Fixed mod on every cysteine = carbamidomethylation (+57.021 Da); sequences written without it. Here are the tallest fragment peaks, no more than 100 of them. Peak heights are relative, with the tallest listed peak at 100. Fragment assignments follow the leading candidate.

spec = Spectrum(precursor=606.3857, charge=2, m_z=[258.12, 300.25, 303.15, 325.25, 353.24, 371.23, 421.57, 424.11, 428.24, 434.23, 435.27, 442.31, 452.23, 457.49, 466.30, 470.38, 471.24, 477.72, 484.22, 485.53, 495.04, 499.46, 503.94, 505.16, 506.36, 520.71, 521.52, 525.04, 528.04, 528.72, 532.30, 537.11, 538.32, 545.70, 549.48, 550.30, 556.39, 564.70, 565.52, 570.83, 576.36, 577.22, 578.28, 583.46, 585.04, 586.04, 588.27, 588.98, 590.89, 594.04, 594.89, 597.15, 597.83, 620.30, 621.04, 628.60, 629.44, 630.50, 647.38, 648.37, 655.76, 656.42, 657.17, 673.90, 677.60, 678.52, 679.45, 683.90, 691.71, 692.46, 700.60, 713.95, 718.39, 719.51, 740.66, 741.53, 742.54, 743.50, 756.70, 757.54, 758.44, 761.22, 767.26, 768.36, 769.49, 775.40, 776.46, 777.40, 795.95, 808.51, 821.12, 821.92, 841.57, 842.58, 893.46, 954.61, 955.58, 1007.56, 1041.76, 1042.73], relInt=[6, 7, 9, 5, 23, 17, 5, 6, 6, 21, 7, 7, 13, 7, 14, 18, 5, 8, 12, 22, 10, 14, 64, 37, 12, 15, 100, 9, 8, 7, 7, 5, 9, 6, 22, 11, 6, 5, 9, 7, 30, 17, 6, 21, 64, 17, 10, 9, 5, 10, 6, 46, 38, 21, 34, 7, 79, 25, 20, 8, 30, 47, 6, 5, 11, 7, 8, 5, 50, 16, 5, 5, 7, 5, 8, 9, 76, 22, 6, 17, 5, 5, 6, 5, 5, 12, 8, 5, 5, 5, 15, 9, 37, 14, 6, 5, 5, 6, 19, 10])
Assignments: 521.52 y10²⁺; 629.44 y6; 742.54 y7; 597.15 p-H2O²⁺; 841.57 y8; 630.50 y6 iso1; 353.24 b4-H2O; 743.50 y7 iso1; 583.46 b6; 1041.76 y10; 470.38 b5; 371.23 b4; 842.58 y8 iso1; 1042.73 y10 iso1; 565.52 b6-H2O; 442.31 a5; 258.12 b3; 954.61 y9; 471.24 b5 iso1
Candidate sequences:
1. AVSLVLPSLKGK (confidence 0.99)
Formula: C56H102N14O15; Mass error: -6.6 ppm; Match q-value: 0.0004; Observed mass: 1210.757 Da; Order not shown by the fragments: A1-V2, P7-K12

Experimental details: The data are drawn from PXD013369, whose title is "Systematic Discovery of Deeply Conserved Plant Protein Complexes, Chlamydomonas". Species of origin: Chlamydomonas reinhardtii. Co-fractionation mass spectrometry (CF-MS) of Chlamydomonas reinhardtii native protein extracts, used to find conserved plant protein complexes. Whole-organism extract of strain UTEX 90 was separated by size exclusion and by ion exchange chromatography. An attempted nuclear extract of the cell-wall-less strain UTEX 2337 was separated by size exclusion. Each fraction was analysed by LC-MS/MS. Experimental condition: run type: fraction series; strain: UTEX 2337 (cell wall-less); material: whole cells; extract: nuclear extract (CelLytic PN kit); method: size exclusion fractionation (BioSep-SEC-s4000), Orbitrap Fusion; fraction: 34. Protease used: trypsin. MS2 resolution: low (0.5 m/z tolerance).